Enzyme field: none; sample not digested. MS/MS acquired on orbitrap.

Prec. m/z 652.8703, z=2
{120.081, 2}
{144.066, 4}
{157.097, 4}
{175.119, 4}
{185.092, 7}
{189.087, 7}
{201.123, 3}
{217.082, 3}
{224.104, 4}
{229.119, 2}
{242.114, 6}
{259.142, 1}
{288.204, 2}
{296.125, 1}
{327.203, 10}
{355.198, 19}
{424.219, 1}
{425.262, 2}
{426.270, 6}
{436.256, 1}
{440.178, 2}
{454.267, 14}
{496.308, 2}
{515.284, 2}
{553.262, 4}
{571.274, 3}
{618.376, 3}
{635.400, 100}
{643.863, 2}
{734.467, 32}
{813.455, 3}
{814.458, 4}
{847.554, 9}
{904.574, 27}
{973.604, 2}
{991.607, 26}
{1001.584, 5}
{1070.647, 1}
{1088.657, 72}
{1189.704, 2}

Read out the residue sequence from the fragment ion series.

The precursor sits at m/z 652.8703 with charge 2+, so the neutral mass is 1303.726 Da.

y series, C-terminal end first, starting from the mass of water plus a proton (19.018):
y1 175.119: +156.101 = R
y2 288.204: +113.085 = L/I
y3 425.262: +137.058 = H
y5 635.400: +210.138 = a gap consistent with L/I + P
y6 734.467: +99.067 = V
y7 847.554: +113.087 = L/I
y8 904.574: +57.020 = G
y9 991.607: +87.033 = S
y10 1088.657: +97.050 = P
y11 1189.704: +101.047 = T
MH+ minus the last y ion: 115.03 = D

The b-ion series, read from the N-terminus, with a start of 1.007 (one proton):
b2 217.082: +216.075 = a gap consistent with C + L/I, or D + T, or E + S
b 571.274: +354.192 = an unread stretch

Reading, N- to C-terminus: DTPSGLV<210.138>HLR (unresolved stretches are given as masses). Mass does not tell L from I, so L stands for either.

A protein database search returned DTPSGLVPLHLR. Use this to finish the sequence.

The gap of 210.138 is PL, calculated 210.137.
Calculated mass 1303.725 Da; observed 1303.726 Da.

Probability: 99%
Fragment assignments:
157.10,int PS-CO
175.12,y1
185.09,int PS
189.09,a2
217.08,b2
224.10,int PSG-H2O
242.11,int PSG
288.20,y2
296.13,b3-H2O
355.20,int PSGL
425.26,y3
440.18,b5-H2O
454.27,int PSGLV
496.31,y9++
553.26,b6-H2O
571.27,b6
618.38,y5-NH3
635.40,y5
643.86,parent-H2O++
734.47,y6
847.55,y7
904.57,y8
973.60,y9-H2O
991.61,y9
1070.65,y10-H2O
1088.66,y10
1189.70,y11